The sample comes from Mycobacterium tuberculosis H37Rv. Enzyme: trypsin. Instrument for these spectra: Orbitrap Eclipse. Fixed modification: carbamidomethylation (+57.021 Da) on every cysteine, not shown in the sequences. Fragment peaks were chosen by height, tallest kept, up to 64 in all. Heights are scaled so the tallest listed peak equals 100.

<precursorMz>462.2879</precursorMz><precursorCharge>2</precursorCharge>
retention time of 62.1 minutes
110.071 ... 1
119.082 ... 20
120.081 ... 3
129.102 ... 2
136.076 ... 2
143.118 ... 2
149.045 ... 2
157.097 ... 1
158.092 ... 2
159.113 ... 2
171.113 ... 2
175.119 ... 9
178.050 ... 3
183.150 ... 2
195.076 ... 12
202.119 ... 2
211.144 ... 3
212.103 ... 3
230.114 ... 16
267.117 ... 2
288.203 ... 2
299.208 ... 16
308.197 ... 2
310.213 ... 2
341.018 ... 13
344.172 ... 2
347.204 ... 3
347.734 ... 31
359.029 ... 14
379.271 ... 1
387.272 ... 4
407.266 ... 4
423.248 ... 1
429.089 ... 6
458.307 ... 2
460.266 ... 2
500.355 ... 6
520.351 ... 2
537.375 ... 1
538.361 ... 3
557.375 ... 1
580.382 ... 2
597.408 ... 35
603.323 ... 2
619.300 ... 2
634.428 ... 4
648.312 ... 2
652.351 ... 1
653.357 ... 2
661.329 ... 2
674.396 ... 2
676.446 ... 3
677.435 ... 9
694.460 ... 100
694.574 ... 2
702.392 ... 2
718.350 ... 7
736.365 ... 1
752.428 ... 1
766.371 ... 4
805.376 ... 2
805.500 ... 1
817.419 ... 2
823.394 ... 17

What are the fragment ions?
175.119: y1+ +R, 288.203: y2+ +L, 387.272: y3+ +V, 500.355: y4+ +L, 597.408: y5+ +P, 299.208: y5++, 694.460: y6+ +P, 347.734: y6++, 230.114: b2+ +TQ, 158.092: y1-NH3+, 580.382: y5-NH3+, 677.435: y6-NH3+, 805.500: y7-NH3+, 212.103: b2-H2O+, 202.119: a2+, 183.150: internal PL-CO, 211.144: internal PL, 308.197: internal PPL, 310.213: internal PLV, 407.266: internal PPLV, 520.351: internal PPLVL

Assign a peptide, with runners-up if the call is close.
TQPPLVLR
Estimated confidence: confident
Probably mixed in: VGFRLEDS, charge 2, m/z 461.74; its peaks: 157.097: b2+, 460.266: b4+, 702.392: b6+, 766.371: y6+, 817.419: b7+, 823.394: y7+